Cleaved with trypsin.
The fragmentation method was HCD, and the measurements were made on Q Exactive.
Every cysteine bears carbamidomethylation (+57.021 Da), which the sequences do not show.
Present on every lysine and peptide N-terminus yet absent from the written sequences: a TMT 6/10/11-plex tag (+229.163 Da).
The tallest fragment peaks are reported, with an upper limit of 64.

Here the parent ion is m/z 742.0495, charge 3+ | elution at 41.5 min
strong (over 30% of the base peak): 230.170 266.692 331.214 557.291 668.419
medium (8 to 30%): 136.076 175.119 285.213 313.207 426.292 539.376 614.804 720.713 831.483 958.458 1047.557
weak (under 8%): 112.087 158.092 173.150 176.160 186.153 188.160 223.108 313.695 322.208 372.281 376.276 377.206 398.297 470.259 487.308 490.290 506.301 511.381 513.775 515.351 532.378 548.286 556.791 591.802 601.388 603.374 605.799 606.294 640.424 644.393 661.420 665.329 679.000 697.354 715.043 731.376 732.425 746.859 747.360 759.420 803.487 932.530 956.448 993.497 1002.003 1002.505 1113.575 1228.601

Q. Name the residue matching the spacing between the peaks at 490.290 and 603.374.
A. The interval measures 113.084 and matches leucine or isoleucine (L/I), residue mass 113.084.

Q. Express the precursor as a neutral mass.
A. In daltons, 2223.127, from (m/z − 1.00728) × 3.

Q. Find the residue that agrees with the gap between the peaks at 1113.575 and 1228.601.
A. The gap equals 115.026 and corresponds to aspartate (D), which has a residue mass of 115.027.

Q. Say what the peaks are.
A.
175.119  y(1)
532.378  y(2)
266.692  y(2)^2
661.420  y(3)
331.214  y(3)^2
470.259  y(5)^2
513.775  y(6)^2
1113.575  y(7)
557.291  y(7)^2
1228.601  y(8)
614.804  y(8)^2
665.329  y(9)^2
746.859  y(10)^2
377.206  b(1)
490.290  b(2)
603.374  b(3)
158.092  y(1)-NH3
515.351  y(2)-NH3
644.393  y(3)-NH3
322.208  y(3)-H2O^2
759.420  y(4)-NH3
548.286  y(7)-H2O^2
605.799  y(8)-H2O^2
606.294  y(8)-NH3^2
426.292  b(2)-CH4SO
539.376  b(3)-CH4SO
668.419  b(4)-CH4SO
831.483  b(5)-CH4SO
932.530  b(6)-CH4SO
1047.557  b(7)-CH4SO
720.713  prec-CH4SO^3
487.308  EK internal
112.087  Imm-R-NH3
136.076  Imm-Y
230.170  tag ion
747.360  y(10)^2 13C

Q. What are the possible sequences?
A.
#1 M(ox)LLEYTDSSYDEKR 0.99

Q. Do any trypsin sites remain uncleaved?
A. Number missed: 1, directly after K13.

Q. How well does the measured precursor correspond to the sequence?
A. Taking 742.0451 as the calculated m/z, the error equals +5.9 ppm.

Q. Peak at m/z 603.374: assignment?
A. Identity of m/z 603.374: b(3) - the first 3 residues (MLL), charge 1+.

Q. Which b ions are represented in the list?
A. b1, b2 and b3.